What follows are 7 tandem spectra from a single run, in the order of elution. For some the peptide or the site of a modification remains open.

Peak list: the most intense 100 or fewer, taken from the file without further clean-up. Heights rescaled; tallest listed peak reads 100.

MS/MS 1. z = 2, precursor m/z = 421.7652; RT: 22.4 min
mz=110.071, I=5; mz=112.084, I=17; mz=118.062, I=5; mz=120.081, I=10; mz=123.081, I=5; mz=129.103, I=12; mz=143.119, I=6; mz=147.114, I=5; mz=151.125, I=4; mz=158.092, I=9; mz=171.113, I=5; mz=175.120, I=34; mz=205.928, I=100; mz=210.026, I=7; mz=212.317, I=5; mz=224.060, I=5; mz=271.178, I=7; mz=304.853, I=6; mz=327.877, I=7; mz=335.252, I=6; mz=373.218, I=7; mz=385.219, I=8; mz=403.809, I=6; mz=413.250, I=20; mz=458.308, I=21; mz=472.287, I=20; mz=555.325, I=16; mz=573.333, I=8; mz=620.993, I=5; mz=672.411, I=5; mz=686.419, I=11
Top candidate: RLDVALR
Assignment confidence: firm, 99%
Molecular formula: C36H67N13O10
Backbone bonds with an ion: 5 of 6
From protein: Small ribosomal subunit protein uS7 (rps7, Q8U0M8)
Protein's organism: Pyrococcus furiosus
Peak assignments: y1-NH3 158.092, y1 175.120, y2-NH3 271.178, b3 385.219, p-NH3 2+ 413.250, y4 458.308, b5 555.325, y5 573.333, y6 686.419

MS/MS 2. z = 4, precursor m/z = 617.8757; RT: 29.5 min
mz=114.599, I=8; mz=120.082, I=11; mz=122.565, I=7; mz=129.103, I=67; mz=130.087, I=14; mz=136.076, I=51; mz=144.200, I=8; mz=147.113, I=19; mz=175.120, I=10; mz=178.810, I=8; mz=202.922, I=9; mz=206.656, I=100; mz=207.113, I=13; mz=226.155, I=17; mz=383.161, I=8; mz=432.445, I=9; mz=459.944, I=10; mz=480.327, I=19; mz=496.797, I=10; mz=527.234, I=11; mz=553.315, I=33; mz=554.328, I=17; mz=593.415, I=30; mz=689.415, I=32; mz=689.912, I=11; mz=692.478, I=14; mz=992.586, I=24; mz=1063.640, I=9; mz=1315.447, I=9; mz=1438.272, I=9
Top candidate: RPLIIVENGVPKLTKEHVQAVK
Assignment confidence: good, 90%
Molecular formula: C112H194N32O30
Backbone bonds with an ion: 6 of 21
From protein: DNA-directed RNA polymerase subunit beta (PF1564, Q8U0M3)
Protein's organism: Pyrococcus furiosus
Peak assignments: y1-H2O 129.103, y1-NH3 130.087, y1 147.113, b3-H2O 2+ 175.120, y12 3+ 459.944, b4 480.327, b9 2+ 496.797, b5 593.415, y12 2+ 689.415, y12 2+ isotope 689.912, b6 692.478, b9 992.586

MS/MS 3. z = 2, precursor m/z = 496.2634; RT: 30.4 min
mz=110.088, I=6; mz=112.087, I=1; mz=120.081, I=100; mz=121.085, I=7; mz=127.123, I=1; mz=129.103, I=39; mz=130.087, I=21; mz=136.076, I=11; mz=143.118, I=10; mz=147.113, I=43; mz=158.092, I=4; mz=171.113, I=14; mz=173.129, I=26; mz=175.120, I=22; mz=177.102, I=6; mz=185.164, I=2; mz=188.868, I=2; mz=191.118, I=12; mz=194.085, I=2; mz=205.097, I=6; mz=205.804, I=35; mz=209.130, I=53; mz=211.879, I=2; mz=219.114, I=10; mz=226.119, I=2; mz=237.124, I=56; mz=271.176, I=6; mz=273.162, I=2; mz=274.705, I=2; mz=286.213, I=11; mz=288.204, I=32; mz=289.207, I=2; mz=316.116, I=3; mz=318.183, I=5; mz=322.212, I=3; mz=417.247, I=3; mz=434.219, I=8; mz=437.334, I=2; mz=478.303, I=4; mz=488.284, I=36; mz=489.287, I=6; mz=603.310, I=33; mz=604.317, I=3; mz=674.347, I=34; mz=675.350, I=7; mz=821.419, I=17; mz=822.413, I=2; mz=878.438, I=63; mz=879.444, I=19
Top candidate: IGFADAEIR
Assignment confidence: firm, 99%
Molecular formula: C44H70N12O14
Backbone bonds with an ion: 8 of 8
From protein: Translation initiation factor 2 subunit gamma (eif2g, Q8U082)
Protein's organism: Pyrococcus furiosus
Peak assignments: imm. R-NH3 112.087, imm. F 120.081, imm. F isotope 121.085, a2 143.118, y1-NH3 158.092, b2 171.113, y1 175.120, int(GF-CO) 177.102, int(FA-CO) 191.118, int(GF) 205.097, int(FA) 219.114, y2-NH3 271.176, y2 288.204, y2 isotope 289.207, int(DAE) 316.116, b3 318.183, y3 417.247, y4 488.284, y4 isotope 489.287, y5 603.310, y5 isotope 604.317, y6 674.347, y6 isotope 675.350, y7 821.419, y8 878.438, y8 isotope 879.444

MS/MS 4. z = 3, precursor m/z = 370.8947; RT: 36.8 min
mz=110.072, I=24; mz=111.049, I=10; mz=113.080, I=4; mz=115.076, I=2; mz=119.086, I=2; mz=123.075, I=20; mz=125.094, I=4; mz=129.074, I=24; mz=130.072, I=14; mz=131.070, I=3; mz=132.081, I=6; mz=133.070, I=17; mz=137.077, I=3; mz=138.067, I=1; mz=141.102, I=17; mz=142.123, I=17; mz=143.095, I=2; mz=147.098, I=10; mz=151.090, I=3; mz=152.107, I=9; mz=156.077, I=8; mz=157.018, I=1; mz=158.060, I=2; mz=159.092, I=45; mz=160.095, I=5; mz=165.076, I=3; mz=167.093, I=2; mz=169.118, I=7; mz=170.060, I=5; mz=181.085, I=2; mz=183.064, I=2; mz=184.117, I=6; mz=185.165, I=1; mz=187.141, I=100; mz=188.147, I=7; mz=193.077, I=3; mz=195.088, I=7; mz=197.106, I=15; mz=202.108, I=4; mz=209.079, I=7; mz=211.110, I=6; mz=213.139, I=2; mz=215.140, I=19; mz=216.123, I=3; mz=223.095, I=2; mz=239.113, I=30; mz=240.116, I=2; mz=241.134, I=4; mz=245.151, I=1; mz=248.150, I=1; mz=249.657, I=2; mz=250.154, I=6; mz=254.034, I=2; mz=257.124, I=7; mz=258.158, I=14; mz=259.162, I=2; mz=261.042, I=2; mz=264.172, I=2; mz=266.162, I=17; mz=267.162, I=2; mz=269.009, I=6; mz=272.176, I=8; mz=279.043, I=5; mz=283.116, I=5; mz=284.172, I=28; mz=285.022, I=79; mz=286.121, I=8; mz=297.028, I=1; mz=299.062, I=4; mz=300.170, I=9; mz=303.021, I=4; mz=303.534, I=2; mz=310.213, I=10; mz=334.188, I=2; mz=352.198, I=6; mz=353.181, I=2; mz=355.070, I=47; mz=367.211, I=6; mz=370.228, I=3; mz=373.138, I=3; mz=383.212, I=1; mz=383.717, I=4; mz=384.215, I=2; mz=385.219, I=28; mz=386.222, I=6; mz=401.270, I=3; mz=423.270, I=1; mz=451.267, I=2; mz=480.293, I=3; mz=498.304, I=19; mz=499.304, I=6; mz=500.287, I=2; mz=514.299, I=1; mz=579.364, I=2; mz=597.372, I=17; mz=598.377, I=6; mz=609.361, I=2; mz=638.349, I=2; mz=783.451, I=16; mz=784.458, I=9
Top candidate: LTIWVITHK
Assignment confidence: firm, 99%
Molecular formula: C54H87N13O12
Backbone bonds with an ion: 6 of 8
Peak assignments: imm. H 110.072, imm. W 159.092, imm. W isotope 160.095, a2 187.141, b2 215.140, y4 2+ 249.657, y2-H2O 266.162, y2 284.172, b3-H2O 310.213, int(ITH-H2O) 334.188, int(ITH) 352.198, y3-H2O 367.211, y6-NH3 2+ 383.717, y6-NH3 2+ isotope 384.215, y3 385.219, y3 isotope 386.222, int(VITH) 451.267, y4-H2O 480.293, y4 498.304, y4 isotope 499.304, int(TIWV) 500.287, b4 514.299, y5-H2O 579.364, y5 597.372, y5 isotope 598.377, y6 783.451, y6 isotope 784.458

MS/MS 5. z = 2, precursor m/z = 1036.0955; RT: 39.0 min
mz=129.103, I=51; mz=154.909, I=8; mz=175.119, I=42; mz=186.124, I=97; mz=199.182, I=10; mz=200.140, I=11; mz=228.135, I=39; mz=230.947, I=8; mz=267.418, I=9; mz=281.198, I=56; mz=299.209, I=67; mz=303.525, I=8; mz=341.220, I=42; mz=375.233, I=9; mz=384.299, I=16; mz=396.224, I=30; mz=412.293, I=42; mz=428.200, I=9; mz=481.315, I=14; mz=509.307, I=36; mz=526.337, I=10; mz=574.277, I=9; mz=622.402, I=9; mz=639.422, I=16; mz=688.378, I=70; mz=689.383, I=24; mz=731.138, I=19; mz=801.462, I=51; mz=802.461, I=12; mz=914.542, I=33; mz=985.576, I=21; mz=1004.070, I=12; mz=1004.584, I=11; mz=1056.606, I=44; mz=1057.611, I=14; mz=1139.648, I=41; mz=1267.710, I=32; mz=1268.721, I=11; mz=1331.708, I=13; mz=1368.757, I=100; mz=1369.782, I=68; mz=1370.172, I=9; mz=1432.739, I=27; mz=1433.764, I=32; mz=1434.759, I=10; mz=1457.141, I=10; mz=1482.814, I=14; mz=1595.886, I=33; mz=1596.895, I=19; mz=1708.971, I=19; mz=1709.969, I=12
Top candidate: GKILNITQM(ox)AALLGQQSIR
Assignment confidence: firm, 99%
Molecular formula: C89H159N27O27S
Backbone bonds with an ion: 13 of 18
Peak assignments: y1 175.119, b2 186.124, int(LN-CO) 200.140, int(LN) 228.135, b3-H2O 281.198, b3 299.209, int(ILN) 341.220, y3 375.233, a4 384.299, b4 412.293, b5-NH3 509.307, b5 526.337, b6-NH3 622.402, b6 639.422, y6 688.378, y6 isotope 689.383, y7 801.462, y7 isotope 802.461, y8 914.542, y9 985.576, y10 1056.606, y10 isotope 1057.611, y11-CH4SO 1139.648, y12-CH4SO 1267.710, y12-CH4SO isotope 1268.721, y12 1331.708, y13-CH4SO 1368.757, y13 1432.739, y15-CH4SO 1595.886, y15-CH4SO isotope 1596.895, y16-CH4SO 1708.971, y16-CH4SO isotope 1709.969

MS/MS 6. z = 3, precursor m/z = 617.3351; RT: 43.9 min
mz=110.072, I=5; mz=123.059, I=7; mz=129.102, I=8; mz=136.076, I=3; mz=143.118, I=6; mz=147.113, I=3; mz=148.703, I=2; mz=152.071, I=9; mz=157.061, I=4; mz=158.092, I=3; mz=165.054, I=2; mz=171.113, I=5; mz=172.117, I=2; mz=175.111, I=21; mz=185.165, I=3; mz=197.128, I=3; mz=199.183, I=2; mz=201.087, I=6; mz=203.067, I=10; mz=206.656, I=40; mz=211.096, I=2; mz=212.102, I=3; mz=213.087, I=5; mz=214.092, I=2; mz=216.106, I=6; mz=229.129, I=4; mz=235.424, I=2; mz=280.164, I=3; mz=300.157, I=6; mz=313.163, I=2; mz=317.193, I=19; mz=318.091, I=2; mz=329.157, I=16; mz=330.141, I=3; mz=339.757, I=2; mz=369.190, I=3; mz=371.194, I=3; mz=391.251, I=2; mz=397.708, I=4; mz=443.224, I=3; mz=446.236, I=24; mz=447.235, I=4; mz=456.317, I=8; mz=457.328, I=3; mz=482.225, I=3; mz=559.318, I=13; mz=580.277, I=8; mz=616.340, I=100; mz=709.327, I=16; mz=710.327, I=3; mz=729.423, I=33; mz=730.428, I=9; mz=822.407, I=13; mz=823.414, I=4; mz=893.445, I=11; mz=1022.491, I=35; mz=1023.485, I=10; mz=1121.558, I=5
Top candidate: TNNIHEIAEVLGIEAAR
Assignment confidence: firm, 99%
Molecular formula: C79H132N24O27
Backbone bonds with an ion: 11 of 16
From protein: DNA-directed RNA polymerase subunit Rpo1C (rpo1C, Q8U0M5)
Protein's organism: Pyrococcus furiosus
Peak assignments: imm. H 110.072, int(LG-CO) 143.118, y1-NH3 158.092, int(LG) 171.113, int(AE) 201.087, y2-NH3 229.129, y5 2+ 280.164, y6-NH3 2+ 300.157, y3 317.193, b3 330.141, int(GIEA) 371.194, b4 443.224, y4 446.236, y5 559.318, b5 580.277, b6 709.327, b6 isotope 710.327, y7 729.423, y7 isotope 730.428, b7 822.407, b7 isotope 823.414, b8 893.445, b9 1022.491, b9 isotope 1023.485, b10 1121.558

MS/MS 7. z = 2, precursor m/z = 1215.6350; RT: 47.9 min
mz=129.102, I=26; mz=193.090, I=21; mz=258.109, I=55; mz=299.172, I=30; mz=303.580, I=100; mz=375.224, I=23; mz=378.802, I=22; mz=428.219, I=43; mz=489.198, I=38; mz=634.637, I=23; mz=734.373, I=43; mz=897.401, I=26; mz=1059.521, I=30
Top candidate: GLQEVVNEFGGIKPDIPDFEVK
Assignment confidence: tentative, 60%
Peak assignments: y1-H2O 129.102, b3 299.172, y3 375.224, b4 428.219, int(PDFE) 489.198, y6 734.373

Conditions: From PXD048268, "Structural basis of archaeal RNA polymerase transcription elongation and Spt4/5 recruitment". organism=Pyrococcus furiosus. His-tag pulldown on MagneHis beads from lysed cells, acetone precipitation, SDS-PAGE with 23 gel slices, in-gel trypsin digestion, C18 nanoLC, Q Exactive HF DDA Top30; Mascot-merged results per lane. Digested with trypsin. Mass spectrometer: Q Exactive HF.